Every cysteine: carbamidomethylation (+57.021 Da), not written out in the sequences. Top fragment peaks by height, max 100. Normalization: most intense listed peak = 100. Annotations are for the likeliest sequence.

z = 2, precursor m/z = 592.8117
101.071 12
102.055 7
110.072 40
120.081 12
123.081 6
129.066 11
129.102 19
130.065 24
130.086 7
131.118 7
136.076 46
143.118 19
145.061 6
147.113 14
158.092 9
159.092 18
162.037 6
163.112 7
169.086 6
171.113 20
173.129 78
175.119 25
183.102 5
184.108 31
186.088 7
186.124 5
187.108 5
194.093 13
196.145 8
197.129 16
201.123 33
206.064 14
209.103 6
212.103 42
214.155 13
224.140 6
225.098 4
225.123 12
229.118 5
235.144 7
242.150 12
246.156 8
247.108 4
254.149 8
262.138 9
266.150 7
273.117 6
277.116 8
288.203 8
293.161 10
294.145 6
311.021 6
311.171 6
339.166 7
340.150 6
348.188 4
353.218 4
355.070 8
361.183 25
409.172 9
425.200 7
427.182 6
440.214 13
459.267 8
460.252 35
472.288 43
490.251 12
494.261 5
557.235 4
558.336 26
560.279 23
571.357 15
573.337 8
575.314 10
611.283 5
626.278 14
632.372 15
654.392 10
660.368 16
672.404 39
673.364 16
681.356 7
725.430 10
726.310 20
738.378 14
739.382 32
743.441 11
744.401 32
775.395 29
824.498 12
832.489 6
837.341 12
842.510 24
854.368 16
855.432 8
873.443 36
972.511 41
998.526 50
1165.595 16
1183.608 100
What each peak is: no assignments
Putative peptide: unknown

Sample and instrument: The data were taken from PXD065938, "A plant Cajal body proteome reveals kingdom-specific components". Taxon: Nicotiana benthamiana. Sample conditions: material: leaf; extract: streptavidin-enriched biotinylated proteins; treatment: biotin labelling; method: Q Exactive HF, top7; pooled peak list. Protease used: trypsin. Fragments with a clear isotope pattern were recalculated as singly charged ions.